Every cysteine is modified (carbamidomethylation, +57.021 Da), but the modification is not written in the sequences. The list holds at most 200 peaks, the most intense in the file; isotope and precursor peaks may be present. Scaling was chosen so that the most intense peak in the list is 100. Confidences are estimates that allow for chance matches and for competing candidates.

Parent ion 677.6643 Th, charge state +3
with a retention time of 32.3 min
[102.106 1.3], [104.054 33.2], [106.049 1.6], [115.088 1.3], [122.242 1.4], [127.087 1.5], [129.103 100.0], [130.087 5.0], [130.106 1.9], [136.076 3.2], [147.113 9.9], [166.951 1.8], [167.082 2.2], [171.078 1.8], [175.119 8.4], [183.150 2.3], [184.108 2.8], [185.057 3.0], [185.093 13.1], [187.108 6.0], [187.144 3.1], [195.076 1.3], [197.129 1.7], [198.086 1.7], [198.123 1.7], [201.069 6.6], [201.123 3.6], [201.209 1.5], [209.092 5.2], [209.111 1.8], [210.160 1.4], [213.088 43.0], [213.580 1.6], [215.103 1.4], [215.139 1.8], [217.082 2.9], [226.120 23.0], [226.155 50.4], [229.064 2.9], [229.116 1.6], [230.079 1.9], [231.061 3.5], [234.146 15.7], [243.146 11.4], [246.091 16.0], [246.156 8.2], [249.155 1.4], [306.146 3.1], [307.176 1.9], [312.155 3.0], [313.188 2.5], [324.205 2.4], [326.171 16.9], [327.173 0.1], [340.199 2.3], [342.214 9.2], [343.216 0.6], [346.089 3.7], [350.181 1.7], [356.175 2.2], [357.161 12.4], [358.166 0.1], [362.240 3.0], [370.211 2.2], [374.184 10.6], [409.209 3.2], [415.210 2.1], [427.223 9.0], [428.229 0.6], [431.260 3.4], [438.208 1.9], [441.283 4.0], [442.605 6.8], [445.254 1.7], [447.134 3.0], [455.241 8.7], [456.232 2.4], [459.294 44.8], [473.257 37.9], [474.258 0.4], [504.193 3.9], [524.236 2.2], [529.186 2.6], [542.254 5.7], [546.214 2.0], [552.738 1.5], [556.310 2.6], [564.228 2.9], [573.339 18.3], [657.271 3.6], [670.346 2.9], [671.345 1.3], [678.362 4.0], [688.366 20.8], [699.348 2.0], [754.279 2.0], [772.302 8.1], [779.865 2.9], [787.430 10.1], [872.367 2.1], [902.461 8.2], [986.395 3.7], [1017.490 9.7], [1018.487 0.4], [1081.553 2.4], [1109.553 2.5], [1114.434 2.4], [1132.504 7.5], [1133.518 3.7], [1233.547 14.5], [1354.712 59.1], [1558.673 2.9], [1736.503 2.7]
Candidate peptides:
1) MNKVPDLTDDDVDNPKSK (0.99)
PTMs: none; Elemental formula: C84H139N23O33S; Monoisotopic mass: 2029.9626 Da; Precursor mass error: +4.1 ppm; Matched intensity: 54%; Bonds covered: 14 of 17; Neutral mass: 2029.971 Da; Order not fixed by the main ion series: M1-N2, P5-L7
Labelled peaks:
- 104.05: imm(M)
- 129.10: y1-H2O
- 130.09: y1-NH3
- 130.11: y1-H2O isotope
- 147.11: y1
- 229.06: b2-NH3
- 234.15: y2
- 246.09: b2
- 312.16: int. VPD
- 313.19: int. PKS
- 326.17: int. PDL
- 327.17: int. PDL isotope
- 340.20: int. NPK
- 342.21: int. NKV
- 343.22: int. NKV isotope
- 346.09: int. DDD
- 356.18: b3-H2O
- 357.16: b3-NH3
- 358.17: b3-NH3 isotope
- 362.24: y3
- 374.18: b3
- 441.28: y4-H2O
- 447.13: int. TDDD
- 455.24: b4-H2O
- 456.23: b4-NH3
- 459.29: y4
- 473.26: b4
- 474.26: b4 isotope
- 556.31: y5-NH3
- 573.34: y5
- 657.27: int. PDLTDD
- 670.35: y6-H2O
- 671.35: y6-H2O isotope
- 688.37: y6
- 779.87: y14²⁺
- 787.43: y7
- 902.46: y8
- 1017.49: y9
- 1018.49: y9 isotope
- 1132.50: y10
- 1233.55: y11

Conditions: Digestion was done with trypsin. Data acquired on Q Exactive.